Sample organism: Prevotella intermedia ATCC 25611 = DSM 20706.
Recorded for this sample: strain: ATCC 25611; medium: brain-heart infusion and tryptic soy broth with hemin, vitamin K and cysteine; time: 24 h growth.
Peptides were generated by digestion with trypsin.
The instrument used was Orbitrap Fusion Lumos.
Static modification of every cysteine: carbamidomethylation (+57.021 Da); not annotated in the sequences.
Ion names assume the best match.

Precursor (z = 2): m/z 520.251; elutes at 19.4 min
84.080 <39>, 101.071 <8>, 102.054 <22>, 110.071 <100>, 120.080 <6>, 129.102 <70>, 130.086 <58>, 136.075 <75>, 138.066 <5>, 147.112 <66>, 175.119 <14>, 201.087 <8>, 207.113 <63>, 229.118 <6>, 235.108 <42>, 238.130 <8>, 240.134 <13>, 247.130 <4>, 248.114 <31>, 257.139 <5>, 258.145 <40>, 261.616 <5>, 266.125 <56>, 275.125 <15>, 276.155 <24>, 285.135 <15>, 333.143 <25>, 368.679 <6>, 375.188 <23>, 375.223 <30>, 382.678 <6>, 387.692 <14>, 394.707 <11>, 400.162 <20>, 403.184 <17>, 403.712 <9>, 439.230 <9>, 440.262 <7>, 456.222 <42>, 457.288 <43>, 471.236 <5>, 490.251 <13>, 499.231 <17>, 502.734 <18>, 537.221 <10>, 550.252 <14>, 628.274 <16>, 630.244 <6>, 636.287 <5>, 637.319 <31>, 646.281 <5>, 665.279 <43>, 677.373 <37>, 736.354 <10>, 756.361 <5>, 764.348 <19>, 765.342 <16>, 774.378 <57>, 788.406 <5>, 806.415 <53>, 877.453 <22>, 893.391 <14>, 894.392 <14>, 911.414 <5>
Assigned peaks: 84.080 immonium K-NH3 | 101.071 a_2 | 102.054 immonium E | 110.071 immonium H | 120.080 immonium F | 129.102 y_1-H2O | 130.086 y_1-NH3 | 147.112 y_1 | 229.118 internal VE | 238.130 a_3 | 247.130 internal HH-CO | 248.114 b_3-H2O | 257.139 internal HF-CO | 258.145 y_2-H2O | 266.125 b_3 | 275.125 internal HH | 276.155 y_2 | 285.135 internal HF | 333.143 b_6 2+ | 375.188 a_4 | 375.223 y_3 | 382.678 b_7 2+ | 387.692 y_6 2+ | 400.162 internal HFD | 403.184 b_4 | 456.222 y_7 2+ | 490.251 y_4 | 499.231 internal HFDV | 537.221 internal HHFD | 550.252 b_5 | 637.319 y_5 | 665.279 b_6 | 736.354 a_7 | 756.361 y_6-H2O | 764.348 b_7 | 774.378 y_6 | 893.391 b_8 | 894.392 b_8 iso1
Suggested sequence: GAHHFDVEK, secure
Elemental formula: C46H66N14O14
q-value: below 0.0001
Organism: Prevotella intermedia
Precursor neutral mass: 1038.487 Da
Stretches of unproven order: G1-A2
Probable second peptide in the scan: YAEGYPGKR (2+, m/z 520.76): 175.119 y_1 | 235.108 b_2 | 457.288 y_4 | 677.373 y_6 | 806.415 y_7 | 877.453 y_8